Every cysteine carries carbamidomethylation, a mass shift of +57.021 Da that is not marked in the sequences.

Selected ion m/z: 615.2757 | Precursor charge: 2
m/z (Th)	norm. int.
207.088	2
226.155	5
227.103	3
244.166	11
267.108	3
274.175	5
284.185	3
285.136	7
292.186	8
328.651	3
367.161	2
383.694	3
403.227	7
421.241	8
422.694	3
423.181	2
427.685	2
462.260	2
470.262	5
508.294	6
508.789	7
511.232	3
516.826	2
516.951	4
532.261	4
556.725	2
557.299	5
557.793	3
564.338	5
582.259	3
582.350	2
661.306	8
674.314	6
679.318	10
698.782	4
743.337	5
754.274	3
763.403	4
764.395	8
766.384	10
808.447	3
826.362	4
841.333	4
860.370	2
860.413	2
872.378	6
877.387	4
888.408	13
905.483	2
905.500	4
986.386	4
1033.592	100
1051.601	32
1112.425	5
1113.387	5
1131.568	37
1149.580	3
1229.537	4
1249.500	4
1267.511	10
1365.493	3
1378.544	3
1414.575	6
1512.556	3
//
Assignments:
244.166	y2 +PK
470.262	y4 +PE
423.181	b3 +RVS[Phospho]
986.386	b7
226.155	y2-H2O
888.408	b7-H3PO4
1229.537	p
Matches:
  RVS[Phospho]RT[Phospho]PEPK (90%)
Elemental formula: C45H82N16O20P2; Calculated monoisotopic mass: 1228.5367 Da; Precursor error: +0.2 ppm; Source protein: Serine/arginine repetitive matrix protein 1 (SRRM1, Q8IYB3); Measured neutral mass: 1228.537 Da; Order not shown by the fragments: R1-S3, R4-T5, P6-E7, P8-K9

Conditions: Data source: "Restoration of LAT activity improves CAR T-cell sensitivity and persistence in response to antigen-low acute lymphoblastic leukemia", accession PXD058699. The biological material was derived from Homo sapiens. Proteolytic enzyme: trypsin. Source instrument: Q Exactive HF-X. These are deconvoluted peaks, so an ion of higher charge, the precursor included, can appear at its 1+ m/z.